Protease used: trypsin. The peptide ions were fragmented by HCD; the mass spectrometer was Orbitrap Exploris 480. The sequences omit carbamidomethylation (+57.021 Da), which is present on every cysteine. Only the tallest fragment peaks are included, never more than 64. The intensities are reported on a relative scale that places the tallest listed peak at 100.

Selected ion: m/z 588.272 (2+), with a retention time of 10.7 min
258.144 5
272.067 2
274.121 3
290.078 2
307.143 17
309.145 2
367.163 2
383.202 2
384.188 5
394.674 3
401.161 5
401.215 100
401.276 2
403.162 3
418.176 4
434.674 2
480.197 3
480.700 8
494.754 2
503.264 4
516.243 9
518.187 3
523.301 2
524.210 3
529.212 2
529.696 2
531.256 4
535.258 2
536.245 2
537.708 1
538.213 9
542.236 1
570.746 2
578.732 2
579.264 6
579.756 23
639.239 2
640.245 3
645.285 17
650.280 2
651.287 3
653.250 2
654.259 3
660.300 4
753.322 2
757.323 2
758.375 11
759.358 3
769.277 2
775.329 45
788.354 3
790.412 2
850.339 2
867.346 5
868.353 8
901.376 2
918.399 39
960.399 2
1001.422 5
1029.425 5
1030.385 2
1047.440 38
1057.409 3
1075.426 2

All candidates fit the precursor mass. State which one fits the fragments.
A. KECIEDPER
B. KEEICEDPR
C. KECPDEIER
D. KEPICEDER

Choice A, KECIEDPER. How many b and y ions match? 12 for A, 6 for B, 6 for C and 4 for D.

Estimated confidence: 99%
Peak identities:
m/z 258.14: b2
m/z 274.12: int. CI
m/z 290.08: int. EC
m/z 383.20: y3-H2O
m/z 384.19: y3-NH3
m/z 401.22: y3
m/z 403.16: int. ECI
m/z 418.18: b3
m/z 503.26: a4
m/z 516.24: y4
m/z 531.26: b4
m/z 579.26: precursor-H2O++
m/z 579.76: precursor-NH3++
m/z 645.29: y5
m/z 660.30: b5
m/z 757.32: b6-H2O
m/z 758.38: y6
m/z 775.33: b6
m/z 901.38: y7-NH3
m/z 918.40: y7
m/z 1001.42: b8
m/z 1029.43: y8-H2O
m/z 1047.44: y8